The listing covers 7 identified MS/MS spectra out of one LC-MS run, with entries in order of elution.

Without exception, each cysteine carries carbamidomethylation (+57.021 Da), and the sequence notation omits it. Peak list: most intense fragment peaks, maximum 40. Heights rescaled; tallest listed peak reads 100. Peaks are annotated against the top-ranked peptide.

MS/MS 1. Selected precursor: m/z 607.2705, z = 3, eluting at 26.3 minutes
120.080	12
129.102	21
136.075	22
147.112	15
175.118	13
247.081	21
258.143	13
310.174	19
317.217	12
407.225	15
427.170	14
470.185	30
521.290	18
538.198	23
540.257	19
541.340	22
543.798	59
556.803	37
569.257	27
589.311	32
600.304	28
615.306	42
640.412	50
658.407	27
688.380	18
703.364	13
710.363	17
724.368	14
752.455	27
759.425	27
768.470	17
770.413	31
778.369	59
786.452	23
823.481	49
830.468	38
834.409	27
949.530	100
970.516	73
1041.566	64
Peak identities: 120.080 -> imm F, 129.102 -> y1-18, 136.075 -> imm Y, 147.112 -> y1, 310.174 -> y2, 470.185 -> b4, 569.257 -> b5, 615.306 -> y5, 778.369 -> y6
Likeliest peptide: NPEEVTNEEYSAFYK - highly likely, 90%
Modifications: none
Elemental formula: C81H114N18O30
Mass error: -2.8 ppm
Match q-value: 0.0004
Neutral mass: 1818.790 Da

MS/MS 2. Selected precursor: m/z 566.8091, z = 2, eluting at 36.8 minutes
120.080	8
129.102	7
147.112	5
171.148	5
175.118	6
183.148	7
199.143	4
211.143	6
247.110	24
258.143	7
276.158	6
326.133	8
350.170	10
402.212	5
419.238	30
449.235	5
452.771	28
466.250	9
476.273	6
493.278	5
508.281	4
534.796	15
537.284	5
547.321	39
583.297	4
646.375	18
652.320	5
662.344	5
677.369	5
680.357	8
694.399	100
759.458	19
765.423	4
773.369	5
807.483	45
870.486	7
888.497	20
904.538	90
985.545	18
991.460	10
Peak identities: 120.080 -> imm F, 175.118 -> y1, 183.148 -> int(PL-28), 211.143 -> int(PL), 326.133 -> b3, 402.212 -> y3-17, 419.238 -> y3, 452.771 -> y7^2, 677.369 -> y5-17, 694.399 -> y5, 807.483 -> y6, 904.538 -> y7
Likeliest peptide: (ac)-GEPLFKPFR - almost certain, 99%
Modifications: acetylation on the N-terminus
Elemental formula: C55H81N13O13
Mass error: -3.6 ppm
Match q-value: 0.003
Neutral mass: 1131.604 Da

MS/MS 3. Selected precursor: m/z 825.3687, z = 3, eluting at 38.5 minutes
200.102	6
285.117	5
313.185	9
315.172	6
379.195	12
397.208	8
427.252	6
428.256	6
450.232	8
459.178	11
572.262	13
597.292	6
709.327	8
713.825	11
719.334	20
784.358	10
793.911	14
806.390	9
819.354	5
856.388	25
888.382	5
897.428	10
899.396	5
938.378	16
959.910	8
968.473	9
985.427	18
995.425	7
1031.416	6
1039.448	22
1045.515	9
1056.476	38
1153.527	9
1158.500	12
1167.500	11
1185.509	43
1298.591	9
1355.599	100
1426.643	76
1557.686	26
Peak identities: 200.102 -> b2, 285.117 -> y2, 313.185 -> b3, 397.208 -> b4-17, 459.178 -> y4, 572.262 -> y5, 713.825 -> y13^2, 719.334 -> y6, 819.354 -> precursor-18^3, 856.388 -> y7, 899.396 -> b10-18, 959.910 -> y18^2, 985.427 -> y8, 995.425 -> y19^2, 1031.416 -> b11-17, 1056.476 -> y9, 1158.500 -> b13-18, 1167.500 -> y10-18, 1185.509 -> y10, 1298.591 -> y11, 1355.599 -> y12, 1426.643 -> y13, 1557.686 -> y14
Likeliest peptide: QAITAAGSGCMAGLEAEHFISSHE - almost certain, 99%
Modifications: only the fixed ones
Elemental formula: C103H160N30O37S2
Mass error: -6.4 ppm
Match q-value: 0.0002
Neutral mass: 2473.084 Da

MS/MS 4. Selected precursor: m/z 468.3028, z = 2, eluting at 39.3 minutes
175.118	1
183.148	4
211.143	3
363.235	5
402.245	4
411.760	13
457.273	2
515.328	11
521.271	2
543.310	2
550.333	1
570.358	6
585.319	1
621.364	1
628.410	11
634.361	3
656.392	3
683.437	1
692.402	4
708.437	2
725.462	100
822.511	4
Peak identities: 175.118 -> y1, 183.148 -> a2, 211.143 -> b2, 363.235 -> y7^2, 402.245 -> y4, 411.760 -> y8^2, 515.328 -> y5, 628.410 -> y6, 708.437 -> y7-17, 725.462 -> y7, 822.511 -> y8
Likeliest peptide: LPPLLGLGR - almost certain, 99%
Modifications: none
Elemental formula: C44H78N12O10
Mass error: -5.7 ppm
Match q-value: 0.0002
Neutral mass: 934.591 Da

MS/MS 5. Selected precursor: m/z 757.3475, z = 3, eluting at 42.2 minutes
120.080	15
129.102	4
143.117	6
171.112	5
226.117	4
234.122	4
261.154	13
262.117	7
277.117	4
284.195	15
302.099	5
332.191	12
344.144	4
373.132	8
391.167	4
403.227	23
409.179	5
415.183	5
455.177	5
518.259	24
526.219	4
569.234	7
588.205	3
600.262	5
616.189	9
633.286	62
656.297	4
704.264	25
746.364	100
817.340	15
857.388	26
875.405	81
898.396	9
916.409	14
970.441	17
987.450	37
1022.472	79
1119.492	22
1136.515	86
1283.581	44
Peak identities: 120.080 -> imm F, 129.102 -> y1-18, 143.117 -> a2, 171.112 -> b2, 234.122 -> int(FN-28), 261.154 -> y2, 262.117 -> int(FN), 277.117 -> int(FE), 284.195 -> b3, 302.099 -> int(DDA), 332.191 -> y3, 344.144 -> int(LDD), 373.132 -> int(DDAA), 403.227 -> y4, 415.183 -> int(LDDA), 518.259 -> y5, 633.286 -> y6, 656.297 -> b7-18, 746.364 -> y7, 857.388 -> y8-18, 875.405 -> y8, 898.396 -> b9-18, 916.409 -> b9, 987.450 -> b10, 1022.472 -> y9, 1119.492 -> y10-17, 1136.515 -> y10, 1283.581 -> y11
Likeliest peptide: GLIADGM(ox)QNAFNFELDDAANK - almost certain, 99%
Modifications: oxidation on M7
Elemental formula: C97H148N26O35S
Mass error: -5.0 ppm
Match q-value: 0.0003
Neutral mass: 2269.021 Da

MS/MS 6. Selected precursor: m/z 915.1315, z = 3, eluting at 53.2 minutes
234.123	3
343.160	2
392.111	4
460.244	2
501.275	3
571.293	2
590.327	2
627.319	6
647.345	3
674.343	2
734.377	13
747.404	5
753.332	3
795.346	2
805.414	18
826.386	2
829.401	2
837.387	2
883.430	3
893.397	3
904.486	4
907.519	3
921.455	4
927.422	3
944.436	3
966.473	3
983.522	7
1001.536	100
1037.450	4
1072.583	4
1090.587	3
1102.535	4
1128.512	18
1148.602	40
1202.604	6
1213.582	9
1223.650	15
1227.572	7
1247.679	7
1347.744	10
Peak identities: 343.160 -> b4-18, 460.244 -> b5, 501.275 -> y11^2, 590.327 -> y6, 647.345 -> y7, 734.377 -> y8, 805.414 -> y9, 904.486 -> y10, 983.522 -> y11-18, 1001.536 -> y11, 1148.602 -> y12, 1247.679 -> y13
Likeliest peptide: SSSVVAYESGSSLLEVFPVASGAASVSR - highly likely, 90%
Modifications: none
Elemental formula: C119H191N31O43
Mass error: +0.5 ppm
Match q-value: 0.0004
Neutral mass: 2742.373 Da

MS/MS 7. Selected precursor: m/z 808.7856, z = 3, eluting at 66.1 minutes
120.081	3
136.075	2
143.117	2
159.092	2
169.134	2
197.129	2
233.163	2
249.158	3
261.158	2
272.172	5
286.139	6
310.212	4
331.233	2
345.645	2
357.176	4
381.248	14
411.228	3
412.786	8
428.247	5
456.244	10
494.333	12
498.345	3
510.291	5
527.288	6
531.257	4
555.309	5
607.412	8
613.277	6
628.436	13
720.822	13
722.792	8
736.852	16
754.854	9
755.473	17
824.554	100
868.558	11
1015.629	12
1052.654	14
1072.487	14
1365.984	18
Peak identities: 143.117 -> a2, 159.092 -> imm W, 169.134 -> int(VP-28), 197.129 -> int(VP), 286.139 -> b3, 310.212 -> int(PVL), 331.233 -> y3, 381.248 -> int(PVLA), 412.786 -> y8^2, 428.247 -> a5, 456.244 -> b5, 494.333 -> int(PVLAI), 555.309 -> b6, 607.412 -> int(PVLAIL), 628.436 -> y6, 824.554 -> y8, 1052.654 -> y10
Likeliest peptide: AVDGLVASSWVDTAEVPVLAILAK - highly likely, 90%
Modifications: none
Elemental formula: C111H182N26O34
Mass error: +1.6 ppm
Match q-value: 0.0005
Neutral mass: 2423.335 Da

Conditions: The sample was sourced from Polytomella sp. SAG 198.80. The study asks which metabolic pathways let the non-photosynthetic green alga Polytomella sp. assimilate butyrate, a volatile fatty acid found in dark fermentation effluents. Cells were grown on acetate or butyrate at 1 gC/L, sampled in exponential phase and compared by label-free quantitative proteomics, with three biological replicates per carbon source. Sample details: strain: SAG 198.80; material: cells; medium: HAP medium with acetate (1 gC/L); time: exponential growth phase. Proteolytic enzyme: trypsin. Measurements were performed with Q Exactive HF as the instrument.